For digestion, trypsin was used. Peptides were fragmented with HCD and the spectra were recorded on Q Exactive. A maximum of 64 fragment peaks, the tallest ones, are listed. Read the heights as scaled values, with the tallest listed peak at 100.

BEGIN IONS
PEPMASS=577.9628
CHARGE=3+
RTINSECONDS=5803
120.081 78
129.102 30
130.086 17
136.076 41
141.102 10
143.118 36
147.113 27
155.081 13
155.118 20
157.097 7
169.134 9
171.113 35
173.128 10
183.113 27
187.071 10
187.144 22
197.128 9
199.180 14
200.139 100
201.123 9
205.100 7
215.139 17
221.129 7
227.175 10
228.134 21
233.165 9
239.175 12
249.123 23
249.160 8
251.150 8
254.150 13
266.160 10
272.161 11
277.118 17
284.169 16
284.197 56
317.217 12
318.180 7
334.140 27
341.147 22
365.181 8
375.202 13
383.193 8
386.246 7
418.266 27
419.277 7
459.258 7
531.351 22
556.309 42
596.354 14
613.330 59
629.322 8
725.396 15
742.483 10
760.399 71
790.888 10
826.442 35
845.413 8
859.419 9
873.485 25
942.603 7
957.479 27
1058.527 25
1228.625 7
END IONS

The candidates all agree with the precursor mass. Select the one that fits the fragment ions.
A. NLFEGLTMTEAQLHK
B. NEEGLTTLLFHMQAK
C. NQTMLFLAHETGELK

A fits best. b and y ions matched in the spectrum: 10 for A, 1 for B and 1 for C.

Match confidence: 0.99
Ions assigned:
  120.081 imm. F
  129.102 y1-18
  130.086 y1-17
  147.113 y1
  200.139 a2
  228.134 b2
  254.150 int(GLT-18)
  266.160 y2-18
  272.161 int(GLT)
  284.169 y2
  334.140 int(FEG)
  375.202 b3
  596.354 y5
  725.396 y6
  826.442 y7
  957.479 y8
  1058.527 y9
  1228.625 y11
Probable second peptide in the scan: GILLFGPPGTGK (2+, m/z 578.84): b2 171.113, b3 284.197, y5 459.258, y6 556.309, y7 613.330, y8 760.399, y9 873.485